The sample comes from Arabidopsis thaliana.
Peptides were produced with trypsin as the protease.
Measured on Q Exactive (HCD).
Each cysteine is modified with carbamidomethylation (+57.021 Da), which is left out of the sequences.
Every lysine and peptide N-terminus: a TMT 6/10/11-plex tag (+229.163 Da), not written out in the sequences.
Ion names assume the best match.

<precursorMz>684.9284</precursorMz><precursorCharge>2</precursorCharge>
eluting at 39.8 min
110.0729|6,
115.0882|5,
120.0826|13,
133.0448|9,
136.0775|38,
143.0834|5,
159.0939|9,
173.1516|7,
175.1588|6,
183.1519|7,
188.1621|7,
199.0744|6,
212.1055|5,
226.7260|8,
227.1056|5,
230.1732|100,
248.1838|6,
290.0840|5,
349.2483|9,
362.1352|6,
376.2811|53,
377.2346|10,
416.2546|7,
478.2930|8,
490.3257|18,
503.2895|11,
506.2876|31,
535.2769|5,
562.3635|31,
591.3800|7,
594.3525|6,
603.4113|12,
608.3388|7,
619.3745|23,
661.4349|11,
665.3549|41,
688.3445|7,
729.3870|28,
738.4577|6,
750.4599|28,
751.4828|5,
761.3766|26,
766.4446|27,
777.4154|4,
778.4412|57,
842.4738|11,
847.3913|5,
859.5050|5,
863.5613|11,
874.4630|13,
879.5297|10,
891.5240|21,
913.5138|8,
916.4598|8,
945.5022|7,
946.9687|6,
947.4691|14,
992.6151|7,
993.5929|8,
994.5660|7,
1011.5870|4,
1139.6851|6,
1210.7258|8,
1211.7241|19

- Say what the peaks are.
  376.2811 [y1 +K]; 490.3257 [y2 +N]; 603.4113 [y3 +I]; 863.5613 [y5 +LF]; 992.6151 [y6 +E]; 506.2876 [b2 +FE]; 619.3745 [b3 +L]; 766.4446 [b4 +F]; 879.5297 [b5 +I]; 349.2483 [a1]; 478.2930 [a2]; 591.3800 [a3]; 738.4577 [a4]; 503.2895 [internal ELFI]; 120.0826 [immonium F]; 230.1732 [tag ion]

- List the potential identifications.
  FELFINK
Confidence: 99%

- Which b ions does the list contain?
  b2, b3, b4 and b5.

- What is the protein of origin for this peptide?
  Lysine--tRNA ligase, cytoplasmic (At3g11710, Q9ZPI1), residues 520 to 526; it is shared, with other genes numbering 1.